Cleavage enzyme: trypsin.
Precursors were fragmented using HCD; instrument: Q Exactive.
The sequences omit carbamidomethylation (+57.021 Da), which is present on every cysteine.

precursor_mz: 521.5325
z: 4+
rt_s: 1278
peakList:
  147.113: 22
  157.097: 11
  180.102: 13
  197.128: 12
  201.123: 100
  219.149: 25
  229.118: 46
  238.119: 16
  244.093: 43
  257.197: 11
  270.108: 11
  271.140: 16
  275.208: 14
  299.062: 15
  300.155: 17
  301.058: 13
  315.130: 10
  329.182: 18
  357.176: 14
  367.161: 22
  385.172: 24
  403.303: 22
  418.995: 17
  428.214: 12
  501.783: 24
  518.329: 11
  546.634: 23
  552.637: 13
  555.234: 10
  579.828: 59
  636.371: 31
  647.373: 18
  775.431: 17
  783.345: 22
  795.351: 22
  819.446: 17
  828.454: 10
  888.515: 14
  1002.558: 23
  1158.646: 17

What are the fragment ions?
y1 at 147.113, y2 at 275.208, y3 at 403.303, y4 at 518.329, y5 at 647.373, y6 at 775.431, y7 at 888.515, y8 at 1002.558, y8++ at 501.783, y10 at 1158.646, y10++ at 579.828, y11++ at 636.371, y15++ at 828.454, y15+++ at 552.637, b3 at 244.093, b4 at 357.176, b5 at 428.214, y2-H2O at 257.197, y15-H2O++ at 819.446, a4 at 329.182, int. GV at 157.097, int. DI-CO at 201.123, int. DI at 229.118, int. GVN at 271.140, int. ADI at 300.155, int. PGTE at 385.172

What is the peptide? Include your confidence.
  GADIAPGTEIGVNLQEDKKK (99%)

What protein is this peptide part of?
Glucose-1-phosphate adenylyltransferase (glgC, B6EQL6), residues 380 to 399.

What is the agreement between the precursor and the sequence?
Compared with the calculated m/z (521.5312), the error amounts to +2.5 ppm.